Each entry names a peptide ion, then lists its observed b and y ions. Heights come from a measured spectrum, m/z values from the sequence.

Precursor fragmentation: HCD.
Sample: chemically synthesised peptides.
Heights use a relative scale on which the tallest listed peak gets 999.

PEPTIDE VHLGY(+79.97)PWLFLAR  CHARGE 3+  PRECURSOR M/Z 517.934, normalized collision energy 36
(175.119 | 240) y1;(237.135 | 260) b2;(246.156 | 120) y2;(350.219 | 160) b3;(359.240 | 290) y3;
(407.240 | 70) b4;(506.309 | 999) y4;(619.393 | 490) y5;(650.270 | 490) b5;(747.323 | 60) b6;
(805.472 | 80) y6;(933.402 | 210) b7;(1046.486 | 20) b8

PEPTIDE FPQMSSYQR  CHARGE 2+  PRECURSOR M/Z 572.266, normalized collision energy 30
(175.119 | 50) y1;(245.128 | 90) b2;(303.178 | 40) y2;(320.656 | 20) y5 2+;(373.187 | 70) b3;
(450.206 | 50) y7 2+;(466.241 | 40) y3;(498.732 | 999) y8 2+;(504.228 | 20) b4;(553.273 | 100) y4;
(640.305 | 360) y5;(771.345 | 509) y6;(899.404 | 519) y7;(996.457 | 100) y8

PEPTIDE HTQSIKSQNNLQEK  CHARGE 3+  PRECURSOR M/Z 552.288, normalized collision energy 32
(147.113 | 538) y1;(239.114 | 938) b2;(276.155 | 430) y2;(367.172 | 123) b3;(391.711 | 61) b7 2+;
(404.214 | 261) y3;(454.204 | 338) b4;(455.741 | 61) b8 2+;(517.298 | 246) y4;(544.788 | 323) y9 2+;
(567.289 | 430) b5;(569.784 | 215) b10 2+;(601.330 | 77) y10 2+;(626.326 | 184) b11 2+;(631.341 | 323) y5;
(644.846 | 292) y11 2+;(690.355 | 108) b12 2+;(695.383 | 154) b6;(708.876 | 415) y12 2+;(745.384 | 676) y6;
(754.876 | 200) b13 2+;(759.400 | 968) y13 2+;(873.442 | 230) y7;(960.474 | 999) y8;(1088.569 | 338) y9;
(1288.686 | 77) y11

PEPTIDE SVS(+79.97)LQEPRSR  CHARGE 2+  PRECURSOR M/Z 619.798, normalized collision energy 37
(175.119 | 410) y1;(187.108 | 220) b2;(262.151 | 230) y2;(322.677 | 50) y5 2+;(386.707 | 180) y6 2+;
(443.249 | 400) y7 2+;(515.305 | 999) y4;(644.347 | 210) y5;(772.406 | 320) y6;(885.490 | 140) y7

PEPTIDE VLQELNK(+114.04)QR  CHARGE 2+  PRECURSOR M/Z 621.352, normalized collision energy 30
(175.119 | 140) y1;(213.160 | 300) b2;(303.178 | 210) y2;(330.183 | 30) y4 2+;(341.218 | 180) b3;
(386.725 | 30) y5 2+;(451.246 | 10) y6 2+;(470.261 | 150) b4;(515.275 | 190) y7 2+;(545.315 | 220) y3;
(571.817 | 210) y8 2+;(583.345 | 30) b5;(659.358 | 659) y4;(772.442 | 639) y5;(901.485 | 999) y6;
(939.526 | 20) b7;(1029.544 | 889) y7;(1142.628 | 70) y8

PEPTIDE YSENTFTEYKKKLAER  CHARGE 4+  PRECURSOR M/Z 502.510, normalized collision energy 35
(175.119 | 280) y1;(188.103 | 80) y3 2+;(244.645 | 20) y4 2+;(251.103 | 130) b2;(304.162 | 60) y2;
(308.692 | 40) y5 2+;(345.882 | 30) y8 3+;(372.740 | 90) y6 2+;(375.199 | 290) y3;(380.145 | 20) b3;
(422.579 | 60) y10 3+;(436.787 | 180) y7 2+;(471.601 | 30) y11 3+;(488.283 | 480) y4;(494.188 | 40) b4;
(505.284 | 30) y12 3+;(518.319 | 440) y8 2+;(568.626 | 30) b14 3+;(582.840 | 280) y9 2+;(586.312 | 10) y14 3+;
(595.236 | 90) b5;(615.323 | 30) y15 3+;(616.378 | 519) y5;(633.364 | 999) y10 2+;(706.898 | 480) y11 2+;
(744.473 | 460) y6;(757.422 | 280) y12 2+;(814.444 | 290) y13 2+;(872.568 | 160) y7;(878.965 | 20) y14 2+;
(1035.631 | 120) y8;(1164.674 | 40) y9;(1265.721 | 40) y10;(1412.790 | 10) y11

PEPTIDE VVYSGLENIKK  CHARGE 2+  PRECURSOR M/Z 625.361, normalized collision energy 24
(147.113 | 91) y1;(199.144 | 409) b2;(275.208 | 45) y2;(362.207 | 91) b3;(526.293 | 772) y9 2+;
(575.827 | 136) y10 2+;(631.377 | 45) y5;(744.461 | 45) y6;(801.483 | 227) y7;(888.515 | 409) y8;
(1051.578 | 999) y9